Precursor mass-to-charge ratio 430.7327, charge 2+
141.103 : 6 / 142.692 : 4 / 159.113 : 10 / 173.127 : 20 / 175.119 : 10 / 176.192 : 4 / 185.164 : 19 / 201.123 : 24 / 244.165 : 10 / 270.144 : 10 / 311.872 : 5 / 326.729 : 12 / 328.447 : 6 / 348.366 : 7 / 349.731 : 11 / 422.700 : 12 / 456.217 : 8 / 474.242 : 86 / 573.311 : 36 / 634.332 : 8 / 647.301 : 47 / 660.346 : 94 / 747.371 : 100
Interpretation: LSSVGNQR
Conf.: 0.99
Chemical formula: C34H61N13O13 | Calculated monoisotopic mass: 859.4512 Da | Intensity explained: 69% | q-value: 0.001 | Observed mass: 859.451 Da | Cleavage: one end was not made by the enzyme | Order not fixed by the main ion series: G5-Q7
Peak annotations: 747.371 y(7) | 660.346 y(6) | 474.242 y(4) | 573.311 y(5) | 201.123 b(2) | 173.127 a(2) | 175.119 y(1) | 270.144 b(3)-H2O

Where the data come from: The sample is from Arabidopsis thaliana. Proteins were cut into peptides with trypsin.